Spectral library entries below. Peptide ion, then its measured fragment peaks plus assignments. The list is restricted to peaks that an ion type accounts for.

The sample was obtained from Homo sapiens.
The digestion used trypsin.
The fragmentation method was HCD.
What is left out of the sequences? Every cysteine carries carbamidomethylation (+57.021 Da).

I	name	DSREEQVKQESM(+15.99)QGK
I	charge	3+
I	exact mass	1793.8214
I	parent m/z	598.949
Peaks
129.103|780 y1-H2O
147.113|56 y1
186.124|39 y2-H2O
204.135|209 y2
315.165|72 y3-NH3
332.194|39 y3
373.160|120 b6++
403.181|54 y7-H2O++
476.234|58 y8++
488.209|51 b4
502.265|55 y5-CH4SO
541.771|57 b9-H2O++
542.262|113 b9-NH3++
550.771|124 b9++
560.606|386 y14+++
566.265|249 y5
577.616|1000 p-CH4SO+++
592.950|43 p-H2O+++
593.276|180 p-NH3+++
617.252|319 b5
695.301|214 y6
745.313|734 b6
759.362|221 y7-CH4SO
805.350|60 y7-H2O
806.335|222 y7-NH3
816.382|417 a7
823.365|190 y7
827.359|43 b7-NH3
844.378|583 b7
887.454|49 y8-CH4SO
951.450|43 y8
972.478|228 b8
How sure: 99%

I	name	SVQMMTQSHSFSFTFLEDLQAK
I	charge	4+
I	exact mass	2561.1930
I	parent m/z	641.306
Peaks
120.081|1000 Imm-F
129.102|50 y1-H2O
130.086|33 y1-NH3
147.113|57 y1
159.113|567 a2
187.108|192 b2
201.124|48 y2-NH3
215.139|68 int LE-CO
218.150|157 y2
221.128|86 int FT-CO
229.118|39 int DL
231.113|44 int FT-H2O
232.112|41 int QM-CO
233.165|93 int FL-CO
242.150|57 int LQ
243.134|62 int LE
245.076|54 int ED
249.124|47 int FT
260.107|49 int QM
261.160|44 int FL
315.166|241 b3
328.198|71 y3-H2O
329.181|118 y3-NH3
340.150|53 int LED-H2O
346.209|90 y3
357.177|78 int DLQ
358.159|101 int LED
408.727|46 y7++
446.207|72 b4
459.293|220 y4
486.218|34 int EDLQ
574.319|392 y5
676.290|46 b12++
685.353|120 y6-H2O
703.362|831 y6
791.347|37 b14-H2O++
816.446|449 y7
963.515|152 y8
1064.565|36 y9
1333.571|38 b12-H2O
How sure: 99%

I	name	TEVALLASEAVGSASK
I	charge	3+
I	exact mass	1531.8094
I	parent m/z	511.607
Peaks
129.102|47 y1-H2O
130.086|31 y1-NH3
143.117|70 int VA-CO
147.112|41 y1
157.133|43 int AL-CO
171.112|83 int VA
185.128|72 int AL
189.086|93 int SE-CO
199.070|110 int SE-H2O
201.086|52 int EA
203.101|295 a2
216.132|74 y2-H2O
217.080|228 int SE
231.096|390 b2
234.143|241 y2
270.107|90 int ASE-H2O
284.194|64 int VAL
288.117|120 int ASE
305.180|63 y3
330.161|92 b3
383.189|104 b4-H2O
392.213|111 y4
401.201|72 b4
431.222|197 y5-H2O
449.233|1000 y5
496.272|209 b5-H2O
514.286|103 b5
548.299|568 y6
609.359|74 b6-H2O
619.335|571 y7
627.371|71 b6
835.409|82 y9
906.450|62 y10
How sure: 99%